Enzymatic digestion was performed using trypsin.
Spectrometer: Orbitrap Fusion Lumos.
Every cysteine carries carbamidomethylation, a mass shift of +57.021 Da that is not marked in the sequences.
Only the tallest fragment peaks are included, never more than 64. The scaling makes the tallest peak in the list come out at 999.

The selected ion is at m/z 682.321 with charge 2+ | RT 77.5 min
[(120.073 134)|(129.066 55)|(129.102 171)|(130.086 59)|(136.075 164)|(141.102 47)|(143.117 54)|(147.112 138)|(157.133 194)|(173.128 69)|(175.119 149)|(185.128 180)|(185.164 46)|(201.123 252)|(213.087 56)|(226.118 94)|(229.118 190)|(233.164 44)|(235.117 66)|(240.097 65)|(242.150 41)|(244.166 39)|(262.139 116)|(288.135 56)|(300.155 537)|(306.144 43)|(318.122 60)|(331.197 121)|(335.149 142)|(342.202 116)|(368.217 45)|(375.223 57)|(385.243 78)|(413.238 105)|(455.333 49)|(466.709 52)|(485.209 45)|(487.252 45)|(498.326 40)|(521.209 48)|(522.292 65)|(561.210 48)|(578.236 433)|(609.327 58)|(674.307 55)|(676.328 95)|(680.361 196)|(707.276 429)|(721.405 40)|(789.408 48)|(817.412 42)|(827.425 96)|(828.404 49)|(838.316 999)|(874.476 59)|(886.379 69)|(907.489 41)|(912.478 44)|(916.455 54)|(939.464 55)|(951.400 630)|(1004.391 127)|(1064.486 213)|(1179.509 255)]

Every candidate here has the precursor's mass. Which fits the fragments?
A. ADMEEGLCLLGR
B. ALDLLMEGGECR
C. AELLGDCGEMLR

Choice B, ALDLLMEGGECR. How many b and y ions match? 1 for A, 12 for B and 1 for C.

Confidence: 0.99
Assignments:
157.133  a2
175.119  y1
185.128  b2
201.123  internal LD-28
229.118  internal LD
300.155  b3
318.122  y2-17
335.149  y2
342.202  internal LDL
385.243  a4
413.238  b4
521.209  y4
561.210  y5-17
578.236  y5
707.276  y6
838.316  y7
951.400  y8
1064.486  y9
1179.509  y10